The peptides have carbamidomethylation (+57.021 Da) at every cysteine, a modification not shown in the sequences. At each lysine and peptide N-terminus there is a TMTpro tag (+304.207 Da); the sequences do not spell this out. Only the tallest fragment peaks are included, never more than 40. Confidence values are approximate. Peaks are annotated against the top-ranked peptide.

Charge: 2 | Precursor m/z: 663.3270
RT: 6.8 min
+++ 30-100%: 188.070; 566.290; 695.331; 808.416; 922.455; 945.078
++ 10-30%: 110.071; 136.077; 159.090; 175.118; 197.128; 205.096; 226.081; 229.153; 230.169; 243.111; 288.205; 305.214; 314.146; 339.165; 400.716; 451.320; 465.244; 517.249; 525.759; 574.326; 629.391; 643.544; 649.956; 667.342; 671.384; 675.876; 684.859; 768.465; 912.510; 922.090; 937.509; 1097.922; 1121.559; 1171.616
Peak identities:
- 205.096: y1+ +W
- 465.244: b1+ +C
- 566.290: b2+ +T
- 695.331: b3+ +E
- 808.416: b4+ +L
- 922.455: b5+ +N
- 1121.559: b7+ +QA
- 667.342: a3+
- 314.146: int(NQA)
- 159.090: Imm-W
- 305.214: whole tag
Best candidate: CTELNQAW, 0.99
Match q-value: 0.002 | Protein match: Spectrin alpha chain, non-erythrocytic 1 (SPTAN1, Q13813) | Residues: 1314-1321 | Observed mass: 1324.639 Da | Peptide ends: one end was not made by the enzyme | Residues whose order the peaks leave open: Q6-A7

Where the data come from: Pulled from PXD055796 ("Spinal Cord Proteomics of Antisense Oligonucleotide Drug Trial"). Source species: Homo sapiens. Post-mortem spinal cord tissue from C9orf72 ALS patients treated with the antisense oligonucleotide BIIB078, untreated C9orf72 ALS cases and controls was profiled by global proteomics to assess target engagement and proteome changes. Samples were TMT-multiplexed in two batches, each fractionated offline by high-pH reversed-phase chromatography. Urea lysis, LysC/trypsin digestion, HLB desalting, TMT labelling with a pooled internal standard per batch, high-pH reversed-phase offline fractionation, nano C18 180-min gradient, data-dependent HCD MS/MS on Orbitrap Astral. Experimental condition: run type: fraction series; material: spinal cord tissue; extract: high-pH reversed-phase peptide fraction; fraction: 57. Proteins were subjected to digestion with trypsin. The peptide ions were fragmented by HCD; the mass spectrometer was Orbitrap Astral.